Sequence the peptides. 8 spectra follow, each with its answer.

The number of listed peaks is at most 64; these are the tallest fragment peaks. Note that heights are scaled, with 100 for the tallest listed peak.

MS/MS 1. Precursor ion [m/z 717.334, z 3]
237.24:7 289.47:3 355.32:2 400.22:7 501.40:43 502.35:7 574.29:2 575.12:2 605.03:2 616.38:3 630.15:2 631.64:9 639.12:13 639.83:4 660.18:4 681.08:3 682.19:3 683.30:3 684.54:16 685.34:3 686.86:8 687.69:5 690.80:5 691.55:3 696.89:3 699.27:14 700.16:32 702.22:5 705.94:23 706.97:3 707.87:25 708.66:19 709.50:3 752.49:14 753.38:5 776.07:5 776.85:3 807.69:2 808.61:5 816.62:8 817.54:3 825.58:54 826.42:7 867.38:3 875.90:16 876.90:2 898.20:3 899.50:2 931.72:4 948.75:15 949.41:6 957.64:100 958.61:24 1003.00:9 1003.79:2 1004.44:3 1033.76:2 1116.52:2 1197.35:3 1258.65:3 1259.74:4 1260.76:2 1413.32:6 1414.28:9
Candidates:
1) VHYTNHPGQLNGDTDPDAAK - confident, 99%
Assignments: 501.40 [y5], 616.38 [y6], 1116.52 [y11], 700.16 [y14^2], 875.90 [y17^2], 957.64 [y18^2], 684.54 [y19^3], 237.24 [b2], 400.22 [b3], 752.49 [b6], 574.29 [b10^2], 631.64 [b11^2], 931.72 [b17^2], 948.75 [y18-18^2], 639.12 [y18^3 or b18-18^3], 825.58 [b15^2 or y16^2], 753.38 [b6 13C]

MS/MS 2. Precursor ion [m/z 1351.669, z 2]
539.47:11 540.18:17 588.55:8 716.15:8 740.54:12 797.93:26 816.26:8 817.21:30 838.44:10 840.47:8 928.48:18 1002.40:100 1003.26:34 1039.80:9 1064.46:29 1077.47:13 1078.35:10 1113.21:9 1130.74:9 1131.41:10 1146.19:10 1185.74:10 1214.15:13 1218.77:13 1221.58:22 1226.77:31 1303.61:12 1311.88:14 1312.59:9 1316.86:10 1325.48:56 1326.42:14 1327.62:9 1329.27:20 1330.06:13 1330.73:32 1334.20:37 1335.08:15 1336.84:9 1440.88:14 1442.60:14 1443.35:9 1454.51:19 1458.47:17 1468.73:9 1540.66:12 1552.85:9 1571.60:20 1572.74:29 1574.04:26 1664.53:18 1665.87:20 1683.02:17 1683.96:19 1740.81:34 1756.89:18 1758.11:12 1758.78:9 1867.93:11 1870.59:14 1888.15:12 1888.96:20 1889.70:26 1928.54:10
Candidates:
1) EGGSQVSGLMGQLQNTLGQTQQQANK - probable, 90%
Assignments: 716.15 [y6], 817.21 [y7], 1002.40 [y9], 1330.73 [y12], 1458.47 [y13], 1571.60 [y14], 1756.89 [y16], 1131.41 [b12], 540.18 [b6-18], 1113.21 [b12-18]

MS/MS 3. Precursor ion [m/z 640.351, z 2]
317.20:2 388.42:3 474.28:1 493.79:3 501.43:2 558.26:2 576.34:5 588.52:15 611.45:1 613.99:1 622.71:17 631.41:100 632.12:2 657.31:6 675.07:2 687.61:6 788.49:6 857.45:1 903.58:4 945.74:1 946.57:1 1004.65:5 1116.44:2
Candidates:
1) QFTDTVSIAGLK - confident, 99%
Assignments: 317.20 [y3], 388.42 [y4], 501.43 [y5], 588.52 [y6], 687.61 [y7], 788.49 [y8], 903.58 [y9], 1004.65 [y10], 493.79 [y10-18^2], 474.28 [b4-18], 576.34 [b5-17], 946.57 [b9-17], 1116.44 [b11-17], 631.41 [precursor-18^2]

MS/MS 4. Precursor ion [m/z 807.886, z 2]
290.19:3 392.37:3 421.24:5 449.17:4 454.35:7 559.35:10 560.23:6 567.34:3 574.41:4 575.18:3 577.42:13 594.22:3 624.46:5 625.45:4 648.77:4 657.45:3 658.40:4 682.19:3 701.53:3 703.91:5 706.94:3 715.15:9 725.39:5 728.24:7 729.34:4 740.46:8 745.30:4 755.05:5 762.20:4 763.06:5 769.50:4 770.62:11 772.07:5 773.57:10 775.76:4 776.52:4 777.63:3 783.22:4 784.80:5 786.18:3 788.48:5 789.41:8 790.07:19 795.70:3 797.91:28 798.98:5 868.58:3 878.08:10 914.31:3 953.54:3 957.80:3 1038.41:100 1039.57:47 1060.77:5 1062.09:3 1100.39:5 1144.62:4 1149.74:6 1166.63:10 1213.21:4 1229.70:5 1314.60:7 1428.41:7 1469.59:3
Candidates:
1) SVDFQPESTGLGSYK - confident, 99%
Assignments: 454.35 [y4], 567.34 [y5], 624.46 [y6], 725.39 [y7], 1038.41 [y10], 1166.63 [y11], 715.15 [y13^2], 449.17 [b4], 577.42 [b5], 559.35 [b5-18], 1144.62 [b11-17], 421.24 [a4], 1039.57 [y10 13C]

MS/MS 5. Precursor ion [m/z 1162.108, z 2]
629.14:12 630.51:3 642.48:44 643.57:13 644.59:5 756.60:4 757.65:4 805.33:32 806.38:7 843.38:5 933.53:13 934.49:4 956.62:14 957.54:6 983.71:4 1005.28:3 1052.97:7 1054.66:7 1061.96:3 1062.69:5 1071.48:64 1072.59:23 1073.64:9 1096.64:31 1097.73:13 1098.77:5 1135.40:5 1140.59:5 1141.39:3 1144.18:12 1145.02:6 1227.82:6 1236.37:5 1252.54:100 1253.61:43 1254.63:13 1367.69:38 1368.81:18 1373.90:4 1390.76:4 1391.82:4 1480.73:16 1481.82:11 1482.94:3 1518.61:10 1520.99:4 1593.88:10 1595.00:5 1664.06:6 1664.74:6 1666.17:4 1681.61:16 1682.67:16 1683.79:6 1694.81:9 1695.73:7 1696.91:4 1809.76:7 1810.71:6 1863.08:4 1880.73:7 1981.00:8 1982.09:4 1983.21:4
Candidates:
1) SINKADTLIDGVYQYPTTPAR - confident, 99%
Assignments: 642.48 [y6], 805.33 [y7], 933.53 [y8], 1096.64 [y9], 1252.54 [y11], 1367.69 [y12], 1480.73 [y13], 1593.88 [y14], 1694.81 [y15], 1809.76 [y16], 1880.73 [y17], 1005.28 [y18^2], 1061.96 [y19^2], 629.14 [b6], 843.38 [b8], 956.62 [b9], 1071.48 [b10], 1227.82 [b12], 1390.76 [b13], 1518.61 [b14], 1681.61 [b15], 1981.00 [b18], 1054.66 [b10-17], 1664.74 [b15-17], 643.57 [y6 13C], 806.38 [y7 13C], 934.49 [y8 13C], 957.54 [b9 13C], 1072.59 [b10 13C], 1097.73 [y9 13C], 1253.61 [y11 13C], 1368.81 [y12 13C], 1481.82 [y13 13C], 1595.00 [y14 13C], 1682.67 [b15 13C], 1695.73 [y15 13C], 1810.71 [y16 13C], 1982.09 [b18 13C]

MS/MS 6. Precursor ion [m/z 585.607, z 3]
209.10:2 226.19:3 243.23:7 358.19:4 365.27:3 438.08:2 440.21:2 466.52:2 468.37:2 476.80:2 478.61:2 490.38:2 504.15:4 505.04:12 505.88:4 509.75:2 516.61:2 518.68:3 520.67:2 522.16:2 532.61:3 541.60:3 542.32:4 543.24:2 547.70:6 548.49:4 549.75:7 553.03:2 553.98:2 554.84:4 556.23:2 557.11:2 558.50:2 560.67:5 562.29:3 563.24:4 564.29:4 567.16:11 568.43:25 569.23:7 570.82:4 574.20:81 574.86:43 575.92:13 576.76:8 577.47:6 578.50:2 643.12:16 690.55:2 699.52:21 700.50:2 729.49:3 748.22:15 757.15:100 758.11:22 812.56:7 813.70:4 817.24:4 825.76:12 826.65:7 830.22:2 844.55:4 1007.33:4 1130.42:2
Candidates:
1) NQDLNYYDSGHVTTK - probable, 90%
Assignments: 729.49 [y7], 365.27 [y7^2], 844.55 [y8], 643.12 [y11^2], 699.52 [y12^2], 757.15 [y13^2], 243.23 [b2], 358.19 [b3], 226.19 [b2-17], 568.43 [y5-17 or b5-17], 748.22 [b6 or y13-18^2]

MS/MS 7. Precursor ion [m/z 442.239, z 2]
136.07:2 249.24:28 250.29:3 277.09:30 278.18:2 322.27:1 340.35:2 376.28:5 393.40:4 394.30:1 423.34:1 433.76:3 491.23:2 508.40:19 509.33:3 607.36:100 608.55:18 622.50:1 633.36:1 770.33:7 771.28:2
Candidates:
1) IYVDAFR - confident, 99%
Assignments: 322.27 [y2], 393.40 [y3], 508.40 [y4], 607.36 [y5], 770.33 [y6], 277.09 [b2], 249.24 [a2], 136.07 [immonium Y], 394.30 [y3 13C], 509.33 [y4 13C], 608.55 [y5 13C], 771.28 [y6 13C]

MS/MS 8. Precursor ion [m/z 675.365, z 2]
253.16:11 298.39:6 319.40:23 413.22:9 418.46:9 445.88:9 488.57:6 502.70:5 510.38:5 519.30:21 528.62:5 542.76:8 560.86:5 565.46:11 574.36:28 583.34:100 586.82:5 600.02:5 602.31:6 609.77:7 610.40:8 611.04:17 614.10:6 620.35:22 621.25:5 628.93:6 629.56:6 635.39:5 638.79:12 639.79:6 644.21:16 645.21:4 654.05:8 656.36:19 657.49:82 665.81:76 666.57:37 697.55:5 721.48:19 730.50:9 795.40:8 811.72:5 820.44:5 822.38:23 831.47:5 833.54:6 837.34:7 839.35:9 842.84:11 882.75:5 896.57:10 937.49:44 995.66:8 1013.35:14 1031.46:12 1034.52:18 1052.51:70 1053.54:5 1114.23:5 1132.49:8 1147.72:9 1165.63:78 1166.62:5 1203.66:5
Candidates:
1) AILDDTTTTVTAK - confident, 99%
Assignments: 418.46 [y4], 519.30 [y5], 620.35 [y6], 721.48 [y7], 822.38 [y8], 937.49 [y9], 1052.51 [y10], 1165.63 [y11], 583.34 [y11^2], 413.22 [b4], 730.50 [b7], 831.47 [b8], 1031.46 [b10], 1132.49 [b11], 1203.66 [b12], 602.31 [y6-18], 1034.52 [y10-18], 574.36 [y11-18^2], 510.38 [b5-18], 621.25 [y6 13C], 1053.54 [y10 13C], 1166.62 [y11 13C]

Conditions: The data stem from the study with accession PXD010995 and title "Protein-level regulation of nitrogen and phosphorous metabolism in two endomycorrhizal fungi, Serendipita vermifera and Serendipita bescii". The sample was sourced from Serendipita vermifera MAFF 305830. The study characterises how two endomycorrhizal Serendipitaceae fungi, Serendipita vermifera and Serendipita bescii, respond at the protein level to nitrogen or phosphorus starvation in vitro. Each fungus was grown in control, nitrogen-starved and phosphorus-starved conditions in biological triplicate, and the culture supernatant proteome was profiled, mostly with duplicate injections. The protease used was trypsin. Fragment masses are of low resolution, good to about 0.5 m/z.